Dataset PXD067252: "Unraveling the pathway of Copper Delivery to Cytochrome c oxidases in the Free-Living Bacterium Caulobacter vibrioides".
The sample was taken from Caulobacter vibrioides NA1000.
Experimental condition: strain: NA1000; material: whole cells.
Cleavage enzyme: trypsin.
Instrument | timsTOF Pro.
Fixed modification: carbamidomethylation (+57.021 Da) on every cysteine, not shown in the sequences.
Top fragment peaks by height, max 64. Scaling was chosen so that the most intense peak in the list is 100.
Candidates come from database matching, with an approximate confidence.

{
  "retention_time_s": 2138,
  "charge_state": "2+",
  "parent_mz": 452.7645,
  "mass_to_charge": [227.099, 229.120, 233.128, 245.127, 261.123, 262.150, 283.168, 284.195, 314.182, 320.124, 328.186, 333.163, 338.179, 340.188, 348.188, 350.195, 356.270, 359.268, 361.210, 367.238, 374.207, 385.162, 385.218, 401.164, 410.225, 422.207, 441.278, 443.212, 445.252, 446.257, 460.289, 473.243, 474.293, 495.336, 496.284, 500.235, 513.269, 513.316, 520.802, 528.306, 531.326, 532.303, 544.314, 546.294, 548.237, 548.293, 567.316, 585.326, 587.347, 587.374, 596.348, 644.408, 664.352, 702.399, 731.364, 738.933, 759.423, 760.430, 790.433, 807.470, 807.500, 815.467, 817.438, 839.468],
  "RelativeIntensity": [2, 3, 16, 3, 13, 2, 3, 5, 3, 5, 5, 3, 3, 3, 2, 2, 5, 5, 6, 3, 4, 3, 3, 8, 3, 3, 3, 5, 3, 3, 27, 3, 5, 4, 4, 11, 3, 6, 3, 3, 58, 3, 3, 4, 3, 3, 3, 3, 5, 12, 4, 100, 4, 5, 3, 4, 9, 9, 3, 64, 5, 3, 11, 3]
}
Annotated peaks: {"233.13": "a2", "245.13": "y2-NH3", "261.12": "b2", "262.15": "y2", "284.20": "internal-LAV", "374.21": "b3", "460.29": "y4", "513.32": "y5-H2O", "531.33": "y5", "544.31": "b5", "644.41": "y6", "807.47": "y7"}
Putative IDs:
- PYLAVVSR (high, 99%)
Chemical formula: C42H69N11O11
Error: -3.7 ppm
Matched intensity: 58%
Bond coverage: 6 of 7